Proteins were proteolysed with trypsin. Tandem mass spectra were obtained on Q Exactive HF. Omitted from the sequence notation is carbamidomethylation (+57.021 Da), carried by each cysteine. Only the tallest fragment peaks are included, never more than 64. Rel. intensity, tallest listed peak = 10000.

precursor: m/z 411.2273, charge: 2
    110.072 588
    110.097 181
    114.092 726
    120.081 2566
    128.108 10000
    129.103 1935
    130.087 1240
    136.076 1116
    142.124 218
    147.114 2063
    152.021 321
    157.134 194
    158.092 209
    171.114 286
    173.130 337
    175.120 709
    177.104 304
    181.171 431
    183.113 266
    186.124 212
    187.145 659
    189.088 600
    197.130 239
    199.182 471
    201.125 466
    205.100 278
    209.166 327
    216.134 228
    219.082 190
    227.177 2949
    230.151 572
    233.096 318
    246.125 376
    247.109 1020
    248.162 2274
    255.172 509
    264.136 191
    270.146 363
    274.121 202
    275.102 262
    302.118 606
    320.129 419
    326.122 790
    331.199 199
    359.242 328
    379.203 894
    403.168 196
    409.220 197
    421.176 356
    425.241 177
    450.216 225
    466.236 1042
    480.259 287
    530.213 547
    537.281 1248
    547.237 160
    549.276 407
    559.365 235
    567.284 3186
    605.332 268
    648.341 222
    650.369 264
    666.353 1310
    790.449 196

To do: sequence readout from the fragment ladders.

Neutral mass 820.440 Da (precursor m/z 411.2273, 2+).

Reading from the C-terminal end, the y series starts at water plus a proton (19.018):
y1 147.114: +128.096 = K
y2 248.162: +101.048 = T
y3 379.203: +131.041 = M
y4 466.236: +87.033 = S
y5 567.284: +101.048 = T
y6 666.353: +99.069 = V
What is left from the last y ion to MH+: 155.09 = L/I with the terminal +42.01

It matches [+42.0106]-LVTSMTK, which is 820.436 Da by calculation. Note that the steps do not separate L from I.

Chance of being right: 85%
Peak assignments: a1 128.108, y1-H2O 129.103, y1-NH3 130.087, y1 147.114, internal-VT-CO 173.130, internal-VT-H2O 183.113, internal-TS 189.088, internal-VT 201.125, internal-MT-CO 205.100, internal-SM 219.082, a2 227.177, y2-H2O 230.151, internal-MT 233.096, y2 248.162, b2 255.172, internal-TSM-H2O 302.118, internal-TSM 320.129, y3 379.203, internal-TSMT 421.176, b4-H2O 425.241, y4 466.236, y5-H2O 549.276, y5 567.284, y6-H2O 648.341, y6 666.353